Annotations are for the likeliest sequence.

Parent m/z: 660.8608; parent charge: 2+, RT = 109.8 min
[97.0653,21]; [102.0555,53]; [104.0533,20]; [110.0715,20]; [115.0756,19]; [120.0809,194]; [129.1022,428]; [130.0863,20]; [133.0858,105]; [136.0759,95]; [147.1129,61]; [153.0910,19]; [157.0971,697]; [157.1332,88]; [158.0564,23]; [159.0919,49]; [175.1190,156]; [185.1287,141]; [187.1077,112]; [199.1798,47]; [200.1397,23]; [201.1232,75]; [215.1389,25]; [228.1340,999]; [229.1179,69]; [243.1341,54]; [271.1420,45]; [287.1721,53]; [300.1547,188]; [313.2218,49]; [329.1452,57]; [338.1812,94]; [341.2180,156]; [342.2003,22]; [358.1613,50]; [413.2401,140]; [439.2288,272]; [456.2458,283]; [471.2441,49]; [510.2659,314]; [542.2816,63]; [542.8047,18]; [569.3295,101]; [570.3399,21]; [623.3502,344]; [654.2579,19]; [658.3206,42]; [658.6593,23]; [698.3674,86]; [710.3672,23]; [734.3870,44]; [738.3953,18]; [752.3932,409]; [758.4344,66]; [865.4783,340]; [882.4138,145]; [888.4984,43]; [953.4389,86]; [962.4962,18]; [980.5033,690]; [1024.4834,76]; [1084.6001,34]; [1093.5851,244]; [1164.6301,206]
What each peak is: y1+ = 175.1190; y2+ = 338.1812; y3+ = 439.2288; y4+ = 510.2659; y5+ = 623.3502; y6+ = 752.3932; y7+ = 865.4783; y8+ = 980.5033; y9+ = 1093.5851; y10+ = 1164.6301; b1+ = 157.0971; b2+ = 228.1340; b3+ = 341.2180; b4+ = 456.2458; b5+ = 569.3295; b6+ = 698.3674; y6-H2O+ = 734.3870; y8-H2O+ = 962.4962; a1+ = 129.1022; a2+ = 200.1397; a3+ = 313.2218; int(AL-CO) = 157.1332; int(AL) = 185.1287; int(LD-CO) = 201.1232; int(IE-CO) = 215.1389; int(LD) = 229.1179; int(IE) = 243.1341; int(ALD) = 300.1547; int(LDI) = 342.2003; int(DIE) = 358.1613; int(ALDI) = 413.2401; int(LDIE) = 471.2441; Imm-E = 102.0555; Imm-Y = 136.0759
Candidate sequences:
#1 [Carbamyl]-LALDIEIATYR (50%)
#2 [Carbamyl]-LALDLEIATYR (50%)
I/L variants: identical fragment masses.

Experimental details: Sample from Homo sapiens. Recorded for this sample: strain: U2OS; treatment: untreated; time: 0 h; extract: His10-SUMO-2 conjugate purification (denaturing). The sample was digested using trypsin. The technique used to fragment the peptides was HCD.